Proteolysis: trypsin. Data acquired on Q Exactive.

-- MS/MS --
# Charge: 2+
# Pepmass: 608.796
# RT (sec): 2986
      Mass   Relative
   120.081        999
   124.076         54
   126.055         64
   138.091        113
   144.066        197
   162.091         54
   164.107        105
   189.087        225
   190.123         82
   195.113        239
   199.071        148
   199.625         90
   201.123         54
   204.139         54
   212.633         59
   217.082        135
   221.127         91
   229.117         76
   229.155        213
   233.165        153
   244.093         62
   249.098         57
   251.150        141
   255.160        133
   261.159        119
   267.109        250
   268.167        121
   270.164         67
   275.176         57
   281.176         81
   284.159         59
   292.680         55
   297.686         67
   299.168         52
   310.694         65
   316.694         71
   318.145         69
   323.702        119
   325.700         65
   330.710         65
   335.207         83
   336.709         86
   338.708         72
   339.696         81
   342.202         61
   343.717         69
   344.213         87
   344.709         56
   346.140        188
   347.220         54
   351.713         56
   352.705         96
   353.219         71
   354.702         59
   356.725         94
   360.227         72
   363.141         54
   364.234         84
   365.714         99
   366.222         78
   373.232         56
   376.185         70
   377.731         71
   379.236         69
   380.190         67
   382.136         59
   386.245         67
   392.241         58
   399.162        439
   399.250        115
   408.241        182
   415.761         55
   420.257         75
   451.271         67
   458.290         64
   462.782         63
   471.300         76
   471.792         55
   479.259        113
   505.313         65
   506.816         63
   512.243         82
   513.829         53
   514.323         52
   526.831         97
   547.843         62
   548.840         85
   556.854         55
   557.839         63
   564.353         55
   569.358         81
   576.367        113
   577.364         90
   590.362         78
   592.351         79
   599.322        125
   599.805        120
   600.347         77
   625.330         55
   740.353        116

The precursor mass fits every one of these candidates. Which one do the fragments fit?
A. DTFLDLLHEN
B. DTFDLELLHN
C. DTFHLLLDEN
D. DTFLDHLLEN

Option: A; peptide: DTFLDLLHEN. Count the b and y ions that match: 5 for A, 2 for B, 1 for C and 3 for D.

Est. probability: 99%
Fragment annotation:
  399.16 y3
  512.24 y4
  625.33 y5
  740.35 y6
  217.08 b2
  244.09 y2-H2O
  382.14 y3-NH3
  199.07 b2-H2O
  346.14 b3-H2O
  189.09 a2
  342.20 internal LDL
  364.23 internal LLH
  376.19 internal FLD
  380.19 internal LHE
  479.26 internal DLLH
  120.08 imm F